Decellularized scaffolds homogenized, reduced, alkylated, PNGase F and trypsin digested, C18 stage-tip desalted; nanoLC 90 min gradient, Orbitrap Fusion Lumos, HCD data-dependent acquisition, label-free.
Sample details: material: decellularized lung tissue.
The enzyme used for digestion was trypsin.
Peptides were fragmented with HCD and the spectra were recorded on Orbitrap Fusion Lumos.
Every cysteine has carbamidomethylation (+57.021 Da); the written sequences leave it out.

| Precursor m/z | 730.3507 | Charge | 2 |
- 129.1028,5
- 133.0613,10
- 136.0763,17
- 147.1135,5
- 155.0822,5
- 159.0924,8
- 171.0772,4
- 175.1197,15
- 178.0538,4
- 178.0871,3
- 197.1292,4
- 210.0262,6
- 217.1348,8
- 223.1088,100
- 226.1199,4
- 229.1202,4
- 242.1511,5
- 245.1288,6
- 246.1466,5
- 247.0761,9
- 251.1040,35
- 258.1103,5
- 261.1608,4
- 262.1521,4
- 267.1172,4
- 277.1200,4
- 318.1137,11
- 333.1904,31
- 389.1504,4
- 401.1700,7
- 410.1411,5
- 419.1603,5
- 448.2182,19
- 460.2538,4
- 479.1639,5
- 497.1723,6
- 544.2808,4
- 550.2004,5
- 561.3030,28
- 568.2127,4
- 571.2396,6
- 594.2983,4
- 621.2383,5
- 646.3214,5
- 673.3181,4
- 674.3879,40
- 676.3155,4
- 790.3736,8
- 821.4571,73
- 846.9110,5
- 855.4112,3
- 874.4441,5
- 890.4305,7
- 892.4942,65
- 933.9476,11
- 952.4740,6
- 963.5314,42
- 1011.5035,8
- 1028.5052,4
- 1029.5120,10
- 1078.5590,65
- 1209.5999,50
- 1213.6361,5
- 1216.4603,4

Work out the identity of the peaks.
175.1197 → y1
262.1521 → y2
333.1904 → y3
448.2182 → y4
561.3030 → y5
674.3879 → y6
821.4571 → y7
892.4942 → y8
963.5314 → y9
1078.5590 → y10
1209.5999 → y11
251.1040 → b2
497.1723 → b4
568.2127 → b5
245.1288 → y2-NH3
544.2808 → y5-NH3
479.1639 → b4-H2O
550.2004 → b5-H2O
621.2383 → b6-H2O
223.1088 → a2
229.1202 → int. LD
247.0761 → int. MD
258.1103 → int. DAA
261.1608 → int. FL
318.1137 → int. MDA
389.1504 → int. MDAA
410.1411 → int. YMD
136.0763 → imm(Y)

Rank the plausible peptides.
SYMDAAFLLDASR, probability 99%

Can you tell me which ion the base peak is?
m/z 223.1088, ion a2, the first 2 residues (SY), charge 1+, minus CO.

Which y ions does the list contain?
y1, y2, y3, y4, y5, y6, y7, y8, y9, y10 and y11.

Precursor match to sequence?
The m/z calculates to 730.3479, so the error is +3.8 ppm.